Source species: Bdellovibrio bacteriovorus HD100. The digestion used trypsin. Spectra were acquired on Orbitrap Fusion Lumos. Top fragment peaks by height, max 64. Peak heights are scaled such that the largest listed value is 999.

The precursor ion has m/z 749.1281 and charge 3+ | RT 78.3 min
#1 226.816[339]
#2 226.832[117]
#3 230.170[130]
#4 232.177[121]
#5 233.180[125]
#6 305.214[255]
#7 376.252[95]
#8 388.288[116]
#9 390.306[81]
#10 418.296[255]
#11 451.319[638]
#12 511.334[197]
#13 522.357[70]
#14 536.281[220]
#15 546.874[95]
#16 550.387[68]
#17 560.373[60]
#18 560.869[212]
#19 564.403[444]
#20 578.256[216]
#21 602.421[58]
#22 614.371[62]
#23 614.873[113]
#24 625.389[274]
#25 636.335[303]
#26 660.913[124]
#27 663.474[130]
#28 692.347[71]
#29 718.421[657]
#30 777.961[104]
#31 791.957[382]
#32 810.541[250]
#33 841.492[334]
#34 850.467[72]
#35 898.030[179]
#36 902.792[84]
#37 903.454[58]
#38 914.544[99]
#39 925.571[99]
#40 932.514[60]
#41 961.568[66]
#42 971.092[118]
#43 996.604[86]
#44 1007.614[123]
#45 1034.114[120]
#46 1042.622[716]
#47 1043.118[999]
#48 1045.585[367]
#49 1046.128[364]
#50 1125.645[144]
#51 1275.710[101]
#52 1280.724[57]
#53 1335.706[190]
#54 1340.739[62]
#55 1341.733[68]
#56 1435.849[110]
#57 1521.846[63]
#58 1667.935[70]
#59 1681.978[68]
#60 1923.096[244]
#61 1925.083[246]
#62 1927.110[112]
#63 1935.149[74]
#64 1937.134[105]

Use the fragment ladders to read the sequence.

With m/z 749.1281 and charge 3+, the precursor has a neutral mass of 2244.362 Da.

Take water plus a proton (19.018) as the start and read the y series from the C-terminus:
y1 451.319: +432.301 = K(+304.21)
y2 564.403: +113.084 = L/I
y3 663.474: +99.071 = V
y4 810.541: +147.067 = F
y5 925.571: +115.030 = D
y6 996.604: +71.033 = A
y7 1125.645: +129.041 = E
Step from the last y ion to MH+: 1119.72 = a gap (residues unknown)

b series, reading in from the N-terminus, initial value a proton (1.007):
b1 418.296: +417.289 = L/I with the terminal +304.21
b(n) 1435.849: +1017.553 = a gap (residues unknown)
b(n) 1681.978: +246.129 = a gap consistent with F + V
Gap between the last b ion and the whole peptide (MH+, less water): 545.38 = a gap consistent with K(+304.21) + L/I

Given the precursor mass, the b ion at 418.296 and the y ion at 1125.645 break bonds that are 702.44 apart: a gap (residues unknown)

Sequence with mass gaps: (tmtpro)-L[gap 702.44]EADFVLK(tmtpro). L stands for leucine or isoleucine, which have the same mass.

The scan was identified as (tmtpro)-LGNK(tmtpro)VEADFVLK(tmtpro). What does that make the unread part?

702.44: GNK(tmtpro)V, 702.435 by calculation
The peptide's calculated mass is 2244.366 Da.

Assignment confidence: 99%
Annotated peaks: tag ion = 305.21, a1 = 390.31, b1 = 418.30, y1 = 451.32, b4++ = 511.33, b5++ = 560.87, y2 = 564.40, b6++ = 625.39, b7++ = 660.91, y3 = 663.47, b8++ = 718.42, b9++ = 791.96, y4 = 810.54, b10++ = 841.49, b11++ = 898.03, y11++ = 914.54, y5 = 925.57, y6 = 996.60, y7 = 1125.65, b8 = 1435.85, b10 = 1681.98